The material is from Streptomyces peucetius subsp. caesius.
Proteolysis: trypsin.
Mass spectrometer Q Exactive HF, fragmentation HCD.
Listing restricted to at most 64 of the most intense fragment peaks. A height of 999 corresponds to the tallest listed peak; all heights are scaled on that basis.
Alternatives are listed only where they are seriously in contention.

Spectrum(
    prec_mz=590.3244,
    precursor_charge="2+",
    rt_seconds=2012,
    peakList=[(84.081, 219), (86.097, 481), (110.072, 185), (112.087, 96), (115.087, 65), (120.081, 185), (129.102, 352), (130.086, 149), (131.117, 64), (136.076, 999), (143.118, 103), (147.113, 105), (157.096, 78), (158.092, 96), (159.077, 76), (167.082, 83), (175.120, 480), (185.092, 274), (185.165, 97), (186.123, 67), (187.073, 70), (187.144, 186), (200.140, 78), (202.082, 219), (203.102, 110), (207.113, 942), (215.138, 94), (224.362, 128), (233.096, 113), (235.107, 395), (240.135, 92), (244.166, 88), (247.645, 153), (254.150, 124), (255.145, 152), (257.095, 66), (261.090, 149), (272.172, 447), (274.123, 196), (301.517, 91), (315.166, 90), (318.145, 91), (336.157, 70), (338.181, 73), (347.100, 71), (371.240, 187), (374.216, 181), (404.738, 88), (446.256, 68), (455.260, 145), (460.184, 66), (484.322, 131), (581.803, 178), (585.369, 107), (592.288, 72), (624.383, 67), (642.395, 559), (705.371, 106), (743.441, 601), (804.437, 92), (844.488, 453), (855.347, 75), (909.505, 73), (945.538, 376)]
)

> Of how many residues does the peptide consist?
Number of residues: 11.

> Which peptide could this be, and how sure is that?
AYTTTGTLVPR
Est. probability: 0.99

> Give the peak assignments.
m/z 86.097: immonium L/I
m/z 112.087: immonium R-NH3
m/z 136.076: immonium Y
m/z 158.092: y1-NH3
m/z 159.077: internal-TG
m/z 175.120: y1
m/z 185.092: internal-TT-H2O
m/z 187.144: internal-TL-CO
m/z 203.102: internal-TT
m/z 207.113: a2
m/z 215.138: internal-TL
m/z 235.107: b2
m/z 255.145: y2-NH3
m/z 272.172: y2
m/z 318.145: b3-H2O
m/z 336.157: b3
m/z 371.240: y3
m/z 484.322: y4
m/z 581.803: precursor-NH3++
m/z 585.369: y5
m/z 624.383: y6-H2O
m/z 642.395: y6
m/z 743.441: y7
m/z 844.488: y8
m/z 945.538: y9

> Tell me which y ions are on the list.
y1, y2, y3, y4, y5, y6, y7, y8 and y9.

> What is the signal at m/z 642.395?
It is y6 at m/z 642.395: the last 6 residues (GTLVPR), charge 1+.

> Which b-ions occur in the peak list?
b2 and b3.